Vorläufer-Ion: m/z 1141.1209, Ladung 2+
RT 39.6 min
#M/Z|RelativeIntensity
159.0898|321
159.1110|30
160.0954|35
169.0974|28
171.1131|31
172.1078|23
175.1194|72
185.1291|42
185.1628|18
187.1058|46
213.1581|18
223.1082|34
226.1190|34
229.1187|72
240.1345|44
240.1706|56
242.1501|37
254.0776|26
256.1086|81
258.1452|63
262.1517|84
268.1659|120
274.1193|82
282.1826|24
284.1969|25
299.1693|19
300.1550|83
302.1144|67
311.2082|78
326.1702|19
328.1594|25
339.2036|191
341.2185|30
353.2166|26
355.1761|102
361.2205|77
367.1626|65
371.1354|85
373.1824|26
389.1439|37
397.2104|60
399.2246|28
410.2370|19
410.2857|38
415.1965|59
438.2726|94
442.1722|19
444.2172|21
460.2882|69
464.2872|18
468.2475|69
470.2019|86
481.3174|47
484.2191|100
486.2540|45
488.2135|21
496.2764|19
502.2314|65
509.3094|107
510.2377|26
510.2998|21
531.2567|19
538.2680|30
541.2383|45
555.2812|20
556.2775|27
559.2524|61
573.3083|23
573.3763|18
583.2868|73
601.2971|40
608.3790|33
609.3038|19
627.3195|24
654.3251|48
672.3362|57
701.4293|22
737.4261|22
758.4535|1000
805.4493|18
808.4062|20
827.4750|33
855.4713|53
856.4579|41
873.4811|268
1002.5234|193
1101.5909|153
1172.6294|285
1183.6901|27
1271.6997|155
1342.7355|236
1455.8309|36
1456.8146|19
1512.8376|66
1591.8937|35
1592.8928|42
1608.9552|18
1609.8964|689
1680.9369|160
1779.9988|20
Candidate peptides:
1. LDWSVAPGIAVAVEN[Deamidated]GQIVVSR, very strong
Modified residues: deamidation on N15; Chemical formula: C102H165N27O32; Calculated mass: 2280.2114 Da; Matched intensity: 80%; Backbone bonds with an ion: 20 of 21; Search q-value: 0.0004; Protein: Large ribosomal subunit protein uL6 (rplF, A0A0K2G9V7); Location: 33-54; Species: Nitrospira moscoviensis; Observed mass: 2280.227 Da; Stretches of unproven order: L1-D2
Peak identities:
- y1, 175.1194
- y2, 262.1517
- y3, 361.2205
- y4, 460.2882
- y5, 573.3763
- y6, 701.4293
- y7, 758.4535
- y8, 873.4811
- y9, 1002.5234
- y10, 1101.5909
- y11, 1172.6294
- y12, 1271.6997
- y13, 1342.7355
- y14, 1455.8309
- y15, 1512.8376
- y16, 1609.8964
- y16++, 805.4493
- y17, 1680.9369
- y18, 1779.9988
- b2, 229.1187
- b3, 415.1965
- b4, 502.2314
- b5, 601.2971
- b6, 672.3362
- y8-H2O, 855.4713
- y8-NH3, 856.4579
- y16-H2O, 1591.8937
- b4-H2O, 484.2191
- b5-H2O, 583.2868
- b6-H2O, 654.3251
- b8-H2O, 808.4062
- a5, 573.3083
- int. AP, 169.0974
- int. VA, 171.1131
- int. IA, 185.1291
- int. IV, 213.1581
- int. APG, 226.1190
- int. SVA-H2O, 240.1345
- int. QI, 242.1501
- int. WS-H2O, 256.1086
- int. SVA, 258.1452
- int. VAP, 268.1659
- int. WS, 274.1193
- int. IAV, 284.1969
- int. GQI, 299.1693
- int. AVE, 300.1550
- int. DW, 302.1144
- int. APGI, 339.2036
- int. QIV, 341.2185
- int. DWS-H2O, 371.1354
- int. DWS, 389.1439
- int. VAVE, 399.2246
- int. PGIAV, 438.2726
- int. DWSV, 488.2135
- int. PGIAVA, 509.3094
- imm(W), 159.0898
- y16-H2O iso1, 1592.8928

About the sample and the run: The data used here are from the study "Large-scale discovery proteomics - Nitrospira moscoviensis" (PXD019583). Sample species: Nitrospira moscoviensis. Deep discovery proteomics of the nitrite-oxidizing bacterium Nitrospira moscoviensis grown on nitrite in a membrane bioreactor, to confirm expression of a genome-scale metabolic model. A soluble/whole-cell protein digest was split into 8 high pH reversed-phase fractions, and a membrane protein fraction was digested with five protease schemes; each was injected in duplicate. Conditions of this sample: strain: M-1; genome: NZ_CP011801.1; material: cells; medium: NOB mineral salts medium with nitrite; setting: membrane bioreactor, steady state; extract: membrane protein fraction (DDM solubilised). Proteolysis was carried out with trypsin. Acquisition instrument: Q Exactive.